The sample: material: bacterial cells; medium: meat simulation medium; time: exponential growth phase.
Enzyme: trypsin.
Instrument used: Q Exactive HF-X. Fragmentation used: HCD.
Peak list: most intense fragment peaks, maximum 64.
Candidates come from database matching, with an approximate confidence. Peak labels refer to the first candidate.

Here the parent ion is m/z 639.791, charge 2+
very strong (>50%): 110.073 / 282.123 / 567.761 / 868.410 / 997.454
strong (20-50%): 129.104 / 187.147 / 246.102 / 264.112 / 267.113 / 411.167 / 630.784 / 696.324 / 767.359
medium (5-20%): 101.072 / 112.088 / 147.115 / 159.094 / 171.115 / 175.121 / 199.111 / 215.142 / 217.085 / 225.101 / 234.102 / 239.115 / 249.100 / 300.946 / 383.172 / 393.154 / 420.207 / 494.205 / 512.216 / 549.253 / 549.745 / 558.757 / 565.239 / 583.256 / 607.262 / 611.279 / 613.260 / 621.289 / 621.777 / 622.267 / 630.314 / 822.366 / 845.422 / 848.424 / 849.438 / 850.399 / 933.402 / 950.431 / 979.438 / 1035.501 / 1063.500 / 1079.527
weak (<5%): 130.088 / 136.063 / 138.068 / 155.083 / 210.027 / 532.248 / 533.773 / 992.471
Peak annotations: immonium H at 110.073, immonium R-NH3 at 112.088, y1 at 175.121, internal SH at 225.101, internal HE-CO at 239.115, internal HE-H2O at 249.100, b3-H2O at 264.112, internal HE at 267.113, b3 at 282.123, a4 at 383.172, b4-H2O at 393.154, b4 at 411.167, y3 at 420.207, b5-H2O at 494.205, b5 at 512.216, y4 at 549.253, y9-H2O 2+ at 558.757, b6-H2O at 565.239, y9 2+ at 567.761, b6 at 583.256, y10 2+ at 611.279, precursor-H2O 2+ at 630.784, y5 at 696.324, y6 at 767.359, y7-H2O at 850.399, y7 at 868.410, y8-H2O at 979.438, y8 at 997.454
Peptide call: GSHETAFENMR
Probability correct: 99%
PTMs: none
Elemental formula: C52H79N17O19S
Matched intensity: 68%
Cleavages seen: 9 of 10
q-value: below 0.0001
Measured neutral mass: 1277.567 Da
Order not fixed by the main ion series: N9-M10